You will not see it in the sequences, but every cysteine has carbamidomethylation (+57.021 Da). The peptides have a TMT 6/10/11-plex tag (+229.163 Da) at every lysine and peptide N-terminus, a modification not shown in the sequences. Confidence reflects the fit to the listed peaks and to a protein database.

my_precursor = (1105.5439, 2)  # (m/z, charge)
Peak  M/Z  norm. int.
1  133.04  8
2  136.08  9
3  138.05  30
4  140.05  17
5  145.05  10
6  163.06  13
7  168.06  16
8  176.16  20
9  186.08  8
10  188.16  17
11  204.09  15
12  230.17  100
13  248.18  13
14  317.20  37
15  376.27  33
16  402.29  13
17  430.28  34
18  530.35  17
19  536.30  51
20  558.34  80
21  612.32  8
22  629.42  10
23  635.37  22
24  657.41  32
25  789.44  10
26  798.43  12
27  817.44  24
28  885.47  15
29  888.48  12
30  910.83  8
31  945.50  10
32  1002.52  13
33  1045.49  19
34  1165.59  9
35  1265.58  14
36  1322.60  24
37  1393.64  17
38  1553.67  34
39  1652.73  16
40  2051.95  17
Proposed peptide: SLQVCAGGYCSYVCK
Confidence in the match: very high
Runners-up: nothing close
Precursor mass error: -0.1 ppm
Backbone bonds with an ion: 14 of 14
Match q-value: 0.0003
Species: Nematostella vectensis
Residues the ladder does not order: none
Explained peaks: 133.04: imm(C(cam)), 136.08: imm(Y), 230.17: cleaved tag, 317.20: b1, 376.27: y1, 402.29: a2, 430.28: b2, 530.35: a3, 536.30: y2, 558.34: b3, 629.42: a4, 635.37: y3, 657.41: b4, 789.44: a5, 798.43: y4, 817.44: b5, 885.47: y5, 888.48: b6, 945.50: b7, 1002.52: b8, 1045.49: y6, 1165.59: b9, 1265.58: y8, 1322.60: y9, 1393.64: y10, 1553.67: y11, 1652.73: y12

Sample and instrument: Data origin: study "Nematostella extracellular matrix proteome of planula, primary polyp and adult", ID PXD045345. This one is from Nematostella vectensis. Conditions of this sample: material: decellularized mesoglea (extracellular matrix). Peptides were generated by digestion with trypsin. These spectra were measured on Q Exactive.